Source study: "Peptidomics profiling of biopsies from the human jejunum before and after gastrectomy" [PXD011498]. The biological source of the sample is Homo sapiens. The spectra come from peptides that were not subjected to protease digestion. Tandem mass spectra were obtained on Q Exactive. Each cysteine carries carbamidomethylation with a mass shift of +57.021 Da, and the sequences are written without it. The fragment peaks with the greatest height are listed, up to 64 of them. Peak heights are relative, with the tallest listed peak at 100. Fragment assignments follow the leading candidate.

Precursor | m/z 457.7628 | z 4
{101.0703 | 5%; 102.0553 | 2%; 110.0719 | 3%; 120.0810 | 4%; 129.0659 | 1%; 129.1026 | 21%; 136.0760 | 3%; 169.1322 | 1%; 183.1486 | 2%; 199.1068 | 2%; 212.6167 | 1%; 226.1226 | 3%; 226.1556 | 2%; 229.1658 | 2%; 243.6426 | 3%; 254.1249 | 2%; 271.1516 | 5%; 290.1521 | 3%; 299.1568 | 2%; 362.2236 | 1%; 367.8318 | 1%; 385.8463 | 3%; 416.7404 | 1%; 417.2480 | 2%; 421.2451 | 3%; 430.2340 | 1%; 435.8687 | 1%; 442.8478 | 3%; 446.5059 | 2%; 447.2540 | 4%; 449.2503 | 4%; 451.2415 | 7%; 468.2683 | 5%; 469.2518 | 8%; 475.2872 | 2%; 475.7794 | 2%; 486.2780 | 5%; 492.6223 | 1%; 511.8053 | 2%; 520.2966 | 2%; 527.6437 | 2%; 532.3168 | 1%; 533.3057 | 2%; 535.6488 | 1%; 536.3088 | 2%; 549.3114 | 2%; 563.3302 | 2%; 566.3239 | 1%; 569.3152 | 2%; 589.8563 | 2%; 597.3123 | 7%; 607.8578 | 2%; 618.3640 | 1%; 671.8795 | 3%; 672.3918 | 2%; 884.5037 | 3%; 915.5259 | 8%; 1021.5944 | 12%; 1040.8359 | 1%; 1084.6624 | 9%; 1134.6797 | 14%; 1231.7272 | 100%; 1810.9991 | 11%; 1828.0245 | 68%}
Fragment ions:
y8++: 447.2540
y9: 1021.5944
y10: 1134.6797
y11: 1231.7272
b2: 271.1516
b4: 469.2518
b5: 597.3123
b5++: 299.1568
b8++: 468.2683
b11+++: 417.2480
y11-NH3++: 607.8578
y12-NH3++: 671.8795
b2-NH3: 254.1249
b4-H2O: 451.2415
b4-H2O++: 226.1226
b5-H2O++: 290.1521
b10-NH3++: 566.3239
a5: 569.3152
parent: 1828.0245
internal-PT: 199.1068
imm(Q): 101.0703
imm(F): 120.0810
Proposed peptides:
* NRPTQPLKGRTVRASF - good, 90%
Modifications: none; Chemical formula: C79H134N28O22; Mass error: -0.4 ppm; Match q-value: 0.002; Protein: Carbonic anhydrase 1 (CA1, P00915); Protein positions: 246-261; Species: Homo sapiens; Precursor neutral mass: 1827.022 Da; Order not fixed by the main ion series: N1-R2, P3-T4, G9-T11, V12-F16